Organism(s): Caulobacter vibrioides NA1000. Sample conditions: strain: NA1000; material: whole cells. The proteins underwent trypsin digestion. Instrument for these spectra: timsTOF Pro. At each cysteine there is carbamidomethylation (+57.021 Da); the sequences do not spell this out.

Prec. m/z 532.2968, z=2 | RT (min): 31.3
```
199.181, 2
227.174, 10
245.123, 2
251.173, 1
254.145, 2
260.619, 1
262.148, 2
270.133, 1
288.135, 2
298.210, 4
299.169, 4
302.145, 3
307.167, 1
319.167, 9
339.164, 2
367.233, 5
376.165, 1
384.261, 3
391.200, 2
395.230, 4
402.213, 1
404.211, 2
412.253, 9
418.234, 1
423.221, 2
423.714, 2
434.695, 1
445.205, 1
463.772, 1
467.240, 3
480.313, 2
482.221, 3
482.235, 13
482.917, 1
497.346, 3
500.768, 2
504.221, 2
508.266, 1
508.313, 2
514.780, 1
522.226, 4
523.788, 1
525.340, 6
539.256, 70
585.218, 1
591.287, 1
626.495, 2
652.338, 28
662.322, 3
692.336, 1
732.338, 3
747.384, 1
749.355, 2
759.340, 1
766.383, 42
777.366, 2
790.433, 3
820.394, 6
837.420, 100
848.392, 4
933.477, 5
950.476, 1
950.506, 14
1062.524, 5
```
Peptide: LLANLGYGSR (confidence 99%)
Modifications: none
Elemental formula: C47H78N14O14
Precursor error: -3.0 ppm
Share of listed intensity explained: 83%
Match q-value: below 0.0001
Organism: Caulobacter vibrioides
Order not shown by the fragments: S9-R10
Annotated peaks: 199.181 [a2], 227.174 [b2], 245.123 [y2-NH3], 262.148 [y2], 270.133 [y5²⁺], 298.210 [b3], 299.169 [int LAN], 302.145 [y3-NH3], 319.167 [y3], 384.261 [a4], 395.230 [b4-NH3], 412.253 [b4], 467.240 [y9-NH3²⁺], 482.235 [y4], 497.346 [a5], 508.313 [b5-NH3], 522.226 [y5-NH3], 523.788 [precursor-NH3²⁺], 525.340 [b5], 539.256 [y5], 652.338 [y6], 749.355 [y7-NH3], 766.383 [y7], 820.394 [y8-NH3], 837.420 [y8], 933.477 [y9-NH3], 950.506 [y9]